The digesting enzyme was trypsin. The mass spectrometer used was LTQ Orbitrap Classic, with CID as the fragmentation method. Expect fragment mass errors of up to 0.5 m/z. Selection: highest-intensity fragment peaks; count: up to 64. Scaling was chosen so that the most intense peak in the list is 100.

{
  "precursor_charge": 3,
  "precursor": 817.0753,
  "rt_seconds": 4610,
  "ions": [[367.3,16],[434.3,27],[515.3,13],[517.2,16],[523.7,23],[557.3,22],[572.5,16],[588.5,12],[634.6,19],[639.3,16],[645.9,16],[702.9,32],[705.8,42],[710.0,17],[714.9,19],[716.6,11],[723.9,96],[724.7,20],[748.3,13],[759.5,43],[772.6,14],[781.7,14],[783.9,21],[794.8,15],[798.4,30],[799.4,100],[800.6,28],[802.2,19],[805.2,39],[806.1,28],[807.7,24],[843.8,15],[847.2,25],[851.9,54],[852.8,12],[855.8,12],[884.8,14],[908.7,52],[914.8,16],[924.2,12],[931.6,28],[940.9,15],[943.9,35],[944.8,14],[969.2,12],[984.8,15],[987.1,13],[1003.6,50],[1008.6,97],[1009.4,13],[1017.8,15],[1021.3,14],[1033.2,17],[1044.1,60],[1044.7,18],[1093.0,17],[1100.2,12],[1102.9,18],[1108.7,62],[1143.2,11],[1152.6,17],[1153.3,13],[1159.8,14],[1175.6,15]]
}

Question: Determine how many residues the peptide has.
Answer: It contains 25 residues.

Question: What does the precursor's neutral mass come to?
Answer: By the relation M = (m/z − 1.00728) × 3, M is 2448.204 Da.

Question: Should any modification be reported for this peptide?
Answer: No modification to report.

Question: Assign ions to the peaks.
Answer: [(434.3, "y4"), (523.7, "b11^2+"), (588.5, "b12^2+"), (645.9, "b13^2+"), (723.9, "b15^2+"), (759.5, "b16^2+"), (851.9, "b18^2+"), (908.7, "b19^2+"), (943.9, "b20^2+"), (1003.6, "y10"), (1008.6, "b21^2+"), (1044.1, "b22^2+"), (1108.7, "b23^2+"), (1175.6, "b12")]

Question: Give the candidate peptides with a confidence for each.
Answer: GAGVHHVAFAVEDGVANALAEAESK
Estimated confidence: 99%

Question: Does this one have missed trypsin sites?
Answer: No missed sites.

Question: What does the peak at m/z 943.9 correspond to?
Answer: m/z: 943.9 | Ion: b20^2+ | Description: the first 20 residues (GAGVHHVAFAVEDGVANALA), charge 2+

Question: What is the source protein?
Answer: Lactoylglutathione lyase and-like protein (mce, A0A0P0ES94), residues 74 to 98.